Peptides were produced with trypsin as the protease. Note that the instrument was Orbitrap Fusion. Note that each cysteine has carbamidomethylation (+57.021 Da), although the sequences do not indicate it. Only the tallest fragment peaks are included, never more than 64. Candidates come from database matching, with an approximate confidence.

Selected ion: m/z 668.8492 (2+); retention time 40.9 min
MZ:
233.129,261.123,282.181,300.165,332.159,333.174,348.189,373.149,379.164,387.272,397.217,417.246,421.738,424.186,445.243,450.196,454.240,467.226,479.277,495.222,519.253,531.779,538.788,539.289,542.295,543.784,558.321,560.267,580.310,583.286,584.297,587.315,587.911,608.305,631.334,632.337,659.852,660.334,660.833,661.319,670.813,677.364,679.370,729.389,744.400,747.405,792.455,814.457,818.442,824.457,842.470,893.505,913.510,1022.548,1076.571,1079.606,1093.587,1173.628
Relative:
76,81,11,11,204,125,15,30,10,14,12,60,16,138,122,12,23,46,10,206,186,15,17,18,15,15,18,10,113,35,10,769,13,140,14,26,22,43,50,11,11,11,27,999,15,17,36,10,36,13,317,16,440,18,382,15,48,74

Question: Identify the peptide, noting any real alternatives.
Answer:
1) YPYALPIWGEK (prob. 99%)

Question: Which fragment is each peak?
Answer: 233.129: a2 | 261.123: b2 | 282.181: internal ALP | 332.159: internal PYA | 333.174: y3 | 348.189: internal YAL | 373.149: internal WGE | 421.738: y7^2 | 424.186: b3 | 445.243: internal PYAL | 454.240: internal PIWG | 467.226: a4 | 495.222: b4 | 519.253: y4 | 538.788: y9^2 | 539.289: y9^2+i | 542.295: internal PYALP | 580.310: a5 | 583.286: internal PIWGE | 587.315: y10^2 | 608.305: b5 | 632.337: y5 | 660.334: precursor-NH3^2 | 660.833: precursor-NH3^2+i | 729.389: y6 | 818.442: b7 | 824.457: y7-H2O | 842.470: y7 | 913.510: y8 | 1076.571: y9 | 1173.628: y10

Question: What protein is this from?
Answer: Uncharacterized protein (BB050_04181, A0AAC9D3V8, Flavobacterium anhuiense), residues 44 to 54; number of other genes with the same peptide: 1.

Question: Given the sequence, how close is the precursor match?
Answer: The theoretical value, m/z 668.8504, yields a relative error of -1.9 ppm.